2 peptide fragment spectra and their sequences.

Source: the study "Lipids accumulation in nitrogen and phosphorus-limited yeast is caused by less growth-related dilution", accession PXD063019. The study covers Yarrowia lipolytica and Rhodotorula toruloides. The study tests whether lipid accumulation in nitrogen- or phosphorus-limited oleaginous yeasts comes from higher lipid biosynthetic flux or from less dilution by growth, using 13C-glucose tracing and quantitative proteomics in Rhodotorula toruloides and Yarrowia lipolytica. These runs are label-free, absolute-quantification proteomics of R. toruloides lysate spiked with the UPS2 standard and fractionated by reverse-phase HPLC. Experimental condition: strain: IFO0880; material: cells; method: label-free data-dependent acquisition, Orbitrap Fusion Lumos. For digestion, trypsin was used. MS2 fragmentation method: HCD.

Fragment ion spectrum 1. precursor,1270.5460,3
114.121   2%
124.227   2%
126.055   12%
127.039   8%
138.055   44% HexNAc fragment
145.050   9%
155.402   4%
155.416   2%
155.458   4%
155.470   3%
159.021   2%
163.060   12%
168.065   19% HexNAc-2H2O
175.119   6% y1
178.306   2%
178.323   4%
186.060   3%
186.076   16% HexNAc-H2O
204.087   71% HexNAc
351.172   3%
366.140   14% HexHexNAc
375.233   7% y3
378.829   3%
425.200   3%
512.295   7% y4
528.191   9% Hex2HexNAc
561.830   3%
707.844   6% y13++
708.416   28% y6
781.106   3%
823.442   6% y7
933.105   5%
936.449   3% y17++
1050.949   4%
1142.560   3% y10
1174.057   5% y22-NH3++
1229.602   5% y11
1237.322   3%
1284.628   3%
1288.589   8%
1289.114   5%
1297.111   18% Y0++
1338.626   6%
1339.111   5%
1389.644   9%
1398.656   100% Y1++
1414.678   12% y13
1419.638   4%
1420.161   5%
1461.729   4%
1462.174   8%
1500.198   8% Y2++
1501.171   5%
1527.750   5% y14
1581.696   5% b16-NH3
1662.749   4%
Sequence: GTAGYGN(HexNAc2Hex5)TSWAIGQSFGDDPVHTVR
Confidence: strong
Lower-ranked matches: -

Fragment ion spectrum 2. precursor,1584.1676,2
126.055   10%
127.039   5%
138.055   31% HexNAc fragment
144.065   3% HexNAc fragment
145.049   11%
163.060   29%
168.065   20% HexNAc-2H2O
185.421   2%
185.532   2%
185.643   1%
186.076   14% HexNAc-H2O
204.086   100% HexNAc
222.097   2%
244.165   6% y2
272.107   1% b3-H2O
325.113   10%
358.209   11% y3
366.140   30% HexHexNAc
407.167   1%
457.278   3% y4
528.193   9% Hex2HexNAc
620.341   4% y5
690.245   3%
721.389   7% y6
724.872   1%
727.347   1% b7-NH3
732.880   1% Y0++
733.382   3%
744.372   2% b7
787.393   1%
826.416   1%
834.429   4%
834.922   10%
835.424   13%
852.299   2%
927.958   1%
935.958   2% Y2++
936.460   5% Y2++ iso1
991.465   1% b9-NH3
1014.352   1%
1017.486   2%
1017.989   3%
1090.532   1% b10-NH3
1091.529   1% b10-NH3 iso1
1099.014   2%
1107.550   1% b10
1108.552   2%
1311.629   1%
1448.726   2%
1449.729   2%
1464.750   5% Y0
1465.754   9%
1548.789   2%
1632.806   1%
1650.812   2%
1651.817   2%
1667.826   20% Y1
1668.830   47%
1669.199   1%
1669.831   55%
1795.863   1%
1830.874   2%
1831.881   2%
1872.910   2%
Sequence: ASMLNN(HexNAc2Hex8)ITYVNPK
Confidence: strong
Lower-ranked matches: -